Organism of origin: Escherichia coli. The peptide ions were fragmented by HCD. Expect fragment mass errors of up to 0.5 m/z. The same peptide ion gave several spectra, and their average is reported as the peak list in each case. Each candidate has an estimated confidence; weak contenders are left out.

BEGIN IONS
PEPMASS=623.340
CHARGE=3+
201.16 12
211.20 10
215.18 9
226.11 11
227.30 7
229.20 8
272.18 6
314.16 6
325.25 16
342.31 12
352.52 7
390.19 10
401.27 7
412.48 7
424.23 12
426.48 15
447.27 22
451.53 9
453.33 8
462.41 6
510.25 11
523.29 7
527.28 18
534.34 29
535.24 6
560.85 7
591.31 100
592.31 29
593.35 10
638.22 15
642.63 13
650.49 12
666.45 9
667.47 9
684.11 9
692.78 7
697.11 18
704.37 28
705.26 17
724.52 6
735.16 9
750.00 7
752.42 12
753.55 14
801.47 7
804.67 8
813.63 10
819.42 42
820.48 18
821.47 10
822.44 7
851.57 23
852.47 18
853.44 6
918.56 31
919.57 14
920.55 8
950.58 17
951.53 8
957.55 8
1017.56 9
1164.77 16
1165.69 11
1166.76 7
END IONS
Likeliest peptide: GKPLMPQVVVDLGSGGTGR (confident)
PTMs: none
Theoretical neutral mass: 1866.9986 Da
Share of listed intensity explained: 57%
Bond coverage: 10 of 18
Stretches of unproven order: G1-M5, P6-Q7, G16-R19
Ions assigned:
  215.18 y2-NH3
  390.19 y4
  401.27 y9-H2O++
  426.48 b8++
  447.27 y5
  510.25 b5-NH3
  527.28 b5
  534.34 y6
  535.24 y6 isotope
  591.31 y7
  592.31 y7 isotope
  704.37 y8
  724.52 a7
  752.42 b7
  801.47 y9-H2O
  819.42 y9
  820.48 y9 isotope
  851.57 b8
  918.56 y10
  919.57 y10 isotope
  950.58 b9
  951.53 b9 isotope
  1017.56 y11
  1164.77 b11
  1165.69 b11 isotope